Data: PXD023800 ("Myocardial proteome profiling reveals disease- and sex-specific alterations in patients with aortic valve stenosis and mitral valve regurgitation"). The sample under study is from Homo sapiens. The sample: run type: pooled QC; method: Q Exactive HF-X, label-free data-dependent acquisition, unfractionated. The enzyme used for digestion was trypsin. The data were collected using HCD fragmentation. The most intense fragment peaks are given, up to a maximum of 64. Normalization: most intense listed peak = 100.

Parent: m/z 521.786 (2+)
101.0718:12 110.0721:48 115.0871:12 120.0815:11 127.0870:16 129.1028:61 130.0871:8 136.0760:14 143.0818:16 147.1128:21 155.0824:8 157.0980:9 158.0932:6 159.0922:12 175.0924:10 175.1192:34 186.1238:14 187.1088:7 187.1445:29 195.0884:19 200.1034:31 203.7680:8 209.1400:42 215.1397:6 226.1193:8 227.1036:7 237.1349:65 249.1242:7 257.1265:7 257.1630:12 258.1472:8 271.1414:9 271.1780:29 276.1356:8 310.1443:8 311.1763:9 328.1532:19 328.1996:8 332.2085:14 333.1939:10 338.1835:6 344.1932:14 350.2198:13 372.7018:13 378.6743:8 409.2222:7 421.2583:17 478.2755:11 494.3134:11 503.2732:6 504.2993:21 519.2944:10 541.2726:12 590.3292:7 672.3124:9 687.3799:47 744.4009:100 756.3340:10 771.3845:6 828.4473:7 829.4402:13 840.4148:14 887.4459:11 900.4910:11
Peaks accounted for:
  175.1192 y1 +R
  519.2944 y5
  590.3292 y6 +A
  687.3799 y7 +P
  344.1932 y7²⁺
  744.4009 y8 +G
  372.7018 y8²⁺
  900.4910 y10 +GV
  143.0818 b2 +AA
  200.1034 b3 +G
  158.0932 y1-NH3
  338.1835 b5-H2O
  115.0871 a2
  226.1193 int. GPA
  258.1472 int. SGI
ID: AAGVGPASGISR - 0.99
PTMs: none
Theoretical neutral mass: 1041.5567 Da
Bonds covered: 7 of 11
Protein's organism: Homo sapiens
Termini: one end was not made by the enzyme
Stretches of unproven order: S8-S11